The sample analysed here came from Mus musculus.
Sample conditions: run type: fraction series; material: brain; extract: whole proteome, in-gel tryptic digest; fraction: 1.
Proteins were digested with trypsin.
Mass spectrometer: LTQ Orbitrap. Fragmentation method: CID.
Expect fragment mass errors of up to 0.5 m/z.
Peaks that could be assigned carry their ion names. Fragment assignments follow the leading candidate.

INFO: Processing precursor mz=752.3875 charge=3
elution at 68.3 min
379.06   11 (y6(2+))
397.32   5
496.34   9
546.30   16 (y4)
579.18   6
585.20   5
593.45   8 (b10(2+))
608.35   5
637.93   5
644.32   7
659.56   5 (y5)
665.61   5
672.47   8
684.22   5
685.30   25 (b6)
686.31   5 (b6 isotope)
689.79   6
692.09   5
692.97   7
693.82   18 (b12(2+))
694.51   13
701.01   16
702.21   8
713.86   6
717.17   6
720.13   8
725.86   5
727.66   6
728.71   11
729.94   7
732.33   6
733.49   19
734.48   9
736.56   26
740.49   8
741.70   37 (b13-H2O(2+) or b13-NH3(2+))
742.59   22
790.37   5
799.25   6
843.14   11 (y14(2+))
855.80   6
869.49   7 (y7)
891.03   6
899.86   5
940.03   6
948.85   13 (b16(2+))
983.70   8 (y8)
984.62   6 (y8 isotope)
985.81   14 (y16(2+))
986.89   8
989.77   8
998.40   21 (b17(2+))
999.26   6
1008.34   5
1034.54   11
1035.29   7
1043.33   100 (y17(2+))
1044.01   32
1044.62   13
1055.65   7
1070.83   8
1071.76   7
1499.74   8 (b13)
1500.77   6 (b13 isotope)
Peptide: AVDD[Carbamidomethyl]LNLHSYSNLPIWVNK, probability 65%; or AVD[Carbamidomethyl]DLNLHSYSNLPIWVNK, probability 15%; or AVDDLNLH[Carbamidomethyl]SYSNLPIWVNK, probability 5%
Protein match: Cytoplasmic dynein 1 heavy chain 1 (Dync1h1, Q9JHU4)